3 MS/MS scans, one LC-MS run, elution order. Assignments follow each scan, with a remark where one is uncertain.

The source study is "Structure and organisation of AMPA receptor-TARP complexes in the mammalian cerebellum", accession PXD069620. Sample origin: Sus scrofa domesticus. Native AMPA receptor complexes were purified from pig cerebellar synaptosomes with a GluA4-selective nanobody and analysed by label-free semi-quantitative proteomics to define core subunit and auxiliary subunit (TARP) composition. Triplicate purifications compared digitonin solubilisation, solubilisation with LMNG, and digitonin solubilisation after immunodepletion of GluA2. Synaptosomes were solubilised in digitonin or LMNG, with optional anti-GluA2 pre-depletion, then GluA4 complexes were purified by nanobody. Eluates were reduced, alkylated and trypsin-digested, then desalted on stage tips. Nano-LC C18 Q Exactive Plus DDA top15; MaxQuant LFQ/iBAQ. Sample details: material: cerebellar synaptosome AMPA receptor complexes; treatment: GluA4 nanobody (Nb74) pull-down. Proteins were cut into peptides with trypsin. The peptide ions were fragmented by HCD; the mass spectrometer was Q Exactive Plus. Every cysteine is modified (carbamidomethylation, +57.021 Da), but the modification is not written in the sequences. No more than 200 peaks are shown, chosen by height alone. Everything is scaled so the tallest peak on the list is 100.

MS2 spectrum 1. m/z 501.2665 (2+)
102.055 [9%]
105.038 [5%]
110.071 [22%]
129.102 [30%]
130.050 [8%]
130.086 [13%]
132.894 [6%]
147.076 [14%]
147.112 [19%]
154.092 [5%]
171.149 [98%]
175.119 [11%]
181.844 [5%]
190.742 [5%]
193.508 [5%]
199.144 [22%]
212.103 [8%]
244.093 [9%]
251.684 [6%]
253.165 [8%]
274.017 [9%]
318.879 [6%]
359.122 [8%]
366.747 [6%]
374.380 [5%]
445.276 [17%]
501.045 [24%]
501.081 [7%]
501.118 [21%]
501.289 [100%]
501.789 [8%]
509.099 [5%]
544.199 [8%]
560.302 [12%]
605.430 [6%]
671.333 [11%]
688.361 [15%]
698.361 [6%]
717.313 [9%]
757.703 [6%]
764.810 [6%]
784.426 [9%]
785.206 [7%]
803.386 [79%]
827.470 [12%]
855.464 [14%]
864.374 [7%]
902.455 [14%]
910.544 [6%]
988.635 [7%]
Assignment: VVDQDGQLK 98%
Formula: C42H72N12O16
Monoisotopic mass: 1000.5189 Da
Share of listed intensity explained: 46%
Order not fixed by the main ion series: G6-L8
Peak identities: y1-H2O at 129.102 | y1-NH3 at 130.086 | y1 at 147.112 | a2 at 171.149 | b2 at 199.144 | int DQ at 244.093 | int DQD at 359.122 | y4 at 445.276 | y5 at 560.302 | y6-NH3 at 671.333 | y6 at 688.361 | y7 at 803.386 | y8 at 902.455

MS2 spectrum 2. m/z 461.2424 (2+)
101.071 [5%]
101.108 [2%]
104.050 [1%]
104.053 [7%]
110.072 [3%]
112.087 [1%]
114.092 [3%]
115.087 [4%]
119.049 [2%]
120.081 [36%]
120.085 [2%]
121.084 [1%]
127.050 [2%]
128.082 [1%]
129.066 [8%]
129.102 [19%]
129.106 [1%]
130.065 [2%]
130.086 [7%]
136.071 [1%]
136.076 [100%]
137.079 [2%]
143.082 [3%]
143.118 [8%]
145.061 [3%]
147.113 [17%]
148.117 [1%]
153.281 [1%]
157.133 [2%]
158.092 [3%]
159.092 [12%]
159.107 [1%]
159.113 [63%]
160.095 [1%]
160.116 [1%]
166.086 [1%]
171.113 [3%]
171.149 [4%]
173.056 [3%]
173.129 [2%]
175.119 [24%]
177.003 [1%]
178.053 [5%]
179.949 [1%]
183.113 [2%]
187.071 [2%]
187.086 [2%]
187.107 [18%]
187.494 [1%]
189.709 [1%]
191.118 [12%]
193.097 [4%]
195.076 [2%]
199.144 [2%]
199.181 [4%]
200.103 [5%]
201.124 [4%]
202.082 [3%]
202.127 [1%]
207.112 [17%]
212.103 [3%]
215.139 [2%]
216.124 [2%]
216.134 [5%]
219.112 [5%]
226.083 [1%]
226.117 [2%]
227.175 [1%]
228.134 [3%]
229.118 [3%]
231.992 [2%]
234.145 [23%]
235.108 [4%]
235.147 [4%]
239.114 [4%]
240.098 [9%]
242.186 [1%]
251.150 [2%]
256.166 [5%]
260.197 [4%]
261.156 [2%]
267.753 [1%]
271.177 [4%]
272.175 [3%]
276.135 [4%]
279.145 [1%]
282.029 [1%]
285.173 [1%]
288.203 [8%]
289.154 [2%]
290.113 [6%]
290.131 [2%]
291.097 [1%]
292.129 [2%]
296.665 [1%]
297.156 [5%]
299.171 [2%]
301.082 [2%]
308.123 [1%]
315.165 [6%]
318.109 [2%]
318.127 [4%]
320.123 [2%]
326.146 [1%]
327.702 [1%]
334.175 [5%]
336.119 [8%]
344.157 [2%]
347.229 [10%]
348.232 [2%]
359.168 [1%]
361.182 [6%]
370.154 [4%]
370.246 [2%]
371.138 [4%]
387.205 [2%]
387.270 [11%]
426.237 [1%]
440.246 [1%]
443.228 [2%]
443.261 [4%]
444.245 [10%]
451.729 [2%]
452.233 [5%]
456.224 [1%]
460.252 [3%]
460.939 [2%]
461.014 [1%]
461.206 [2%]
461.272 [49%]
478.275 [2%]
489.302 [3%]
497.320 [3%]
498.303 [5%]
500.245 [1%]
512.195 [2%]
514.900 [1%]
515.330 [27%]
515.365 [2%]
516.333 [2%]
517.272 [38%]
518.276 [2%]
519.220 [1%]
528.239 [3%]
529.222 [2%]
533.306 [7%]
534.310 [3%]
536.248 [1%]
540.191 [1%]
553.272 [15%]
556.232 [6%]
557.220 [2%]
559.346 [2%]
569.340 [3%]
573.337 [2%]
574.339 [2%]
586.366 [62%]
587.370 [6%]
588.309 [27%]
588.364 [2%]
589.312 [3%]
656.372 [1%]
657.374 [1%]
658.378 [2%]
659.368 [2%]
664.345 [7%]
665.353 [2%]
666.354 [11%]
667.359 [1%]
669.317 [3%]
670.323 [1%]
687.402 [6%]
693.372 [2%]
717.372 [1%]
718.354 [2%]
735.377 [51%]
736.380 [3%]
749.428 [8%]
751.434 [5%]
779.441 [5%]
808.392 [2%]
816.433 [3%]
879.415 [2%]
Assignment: DGYAQVLR 95%
Formula: C40H64N12O13
Monoisotopic mass: 920.4716 Da
Share of listed intensity explained: 28%
Order not fixed by the main ion series: D1-G2
Peak identities: immonium Q at 101.071 | immonium R-NH3 at 112.087 | immonium Y at 136.076 | immonium Y isotope at 137.079 | a2 at 145.061 | y1-NH3 at 158.092 | b2 at 173.056 | y1 at 175.119 | y2-NH3 at 271.177 | y5-NH3++ at 285.173 | y2 at 288.203 | int GYA at 292.129 | int AQV at 299.171 | a3 at 308.123 | b3-H2O at 318.109 | b3 at 336.119 | y3-NH3 at 370.246 | y3 at 387.270 | precursor-H2O++ at 452.233 | y4-H2O at 497.320 | y4-NH3 at 498.303 | y4 at 515.330 | y4 isotope at 516.333 | y5-NH3 at 569.340 | y5 at 586.366 | y5 isotope at 587.370 | y6 at 749.428

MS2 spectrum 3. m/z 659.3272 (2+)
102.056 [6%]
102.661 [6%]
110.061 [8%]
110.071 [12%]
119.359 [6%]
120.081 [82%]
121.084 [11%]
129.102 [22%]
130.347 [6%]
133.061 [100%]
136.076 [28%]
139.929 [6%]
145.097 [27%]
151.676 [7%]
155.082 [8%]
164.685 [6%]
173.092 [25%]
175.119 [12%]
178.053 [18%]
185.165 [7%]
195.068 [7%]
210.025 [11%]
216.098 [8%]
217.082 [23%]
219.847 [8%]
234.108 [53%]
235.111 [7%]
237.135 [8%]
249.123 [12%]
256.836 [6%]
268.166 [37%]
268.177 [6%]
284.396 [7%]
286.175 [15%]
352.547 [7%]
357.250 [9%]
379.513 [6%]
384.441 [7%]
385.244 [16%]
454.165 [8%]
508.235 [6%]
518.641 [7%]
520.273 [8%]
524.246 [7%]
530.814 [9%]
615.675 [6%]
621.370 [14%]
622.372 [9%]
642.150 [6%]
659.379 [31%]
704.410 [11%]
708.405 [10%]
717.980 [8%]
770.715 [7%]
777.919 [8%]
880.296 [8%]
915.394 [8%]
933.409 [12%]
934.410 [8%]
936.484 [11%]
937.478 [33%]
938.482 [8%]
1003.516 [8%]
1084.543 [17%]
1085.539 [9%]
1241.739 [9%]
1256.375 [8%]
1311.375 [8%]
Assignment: unknown